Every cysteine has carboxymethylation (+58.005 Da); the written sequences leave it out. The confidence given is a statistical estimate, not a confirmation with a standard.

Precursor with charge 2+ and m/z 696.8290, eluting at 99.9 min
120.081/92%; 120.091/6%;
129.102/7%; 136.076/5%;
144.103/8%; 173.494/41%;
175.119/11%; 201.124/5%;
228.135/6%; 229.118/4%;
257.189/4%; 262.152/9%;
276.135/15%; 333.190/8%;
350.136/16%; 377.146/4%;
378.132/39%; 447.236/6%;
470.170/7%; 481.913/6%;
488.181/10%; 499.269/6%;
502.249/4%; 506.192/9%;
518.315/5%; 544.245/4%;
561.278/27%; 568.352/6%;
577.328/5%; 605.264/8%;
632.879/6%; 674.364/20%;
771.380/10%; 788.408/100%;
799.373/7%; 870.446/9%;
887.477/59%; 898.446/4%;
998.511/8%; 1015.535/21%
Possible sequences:
1. [+27.9949]-SDFQVNLNNASR, fair
2. S[+27.9949]DFQVNLNNASR, speculative
Too few site-determining ions to place the modification firmly.
Protein match: Catenin delta-1 (CTNND1, O60716)
Protein's organism: Homo sapiens
Fragment assignments under the best match:
120.081/92% immonium F; 120.091/6% ?;
129.102/7% ?; 136.076/5% ?;
144.103/8% ?; 173.494/41% ?;
175.119/11% y1; 201.124/5% ?;
228.135/6% int(QV); 229.118/4% ?;
257.189/4% ?; 262.152/9% y2;
276.135/15% int(FQ); 333.190/8% y3;
350.136/16% a3; 377.146/4% ?;
378.132/39% b3; 447.236/6% y4;
470.170/7% ?; 481.913/6% ?;
488.181/10% b4-H2O; 499.269/6% y9-H2O++;
502.249/4% ?; 506.192/9% b4;
518.315/5% ?; 544.245/4% ?;
561.278/27% y5; 568.352/6% ?;
577.328/5% ?; 605.264/8% b5;
632.879/6% ?; 674.364/20% y6;
771.380/10% y7-NH3; 788.408/100% y7;
799.373/7% ?; 870.446/9% y8-NH3;
887.477/59% y8; 898.446/4% ?;
998.511/8% y9-NH3; 1015.535/21% y9

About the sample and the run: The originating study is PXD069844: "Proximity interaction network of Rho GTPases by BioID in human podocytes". The sample originates from Homo sapiens. Experimental condition: material: immortalized podocytes, streptavidin pulldown; treatment: BioID bait Rac1; genotype: wild type. Cleaved with trypsin. The instrument in this experiment was Orbitrap Fusion.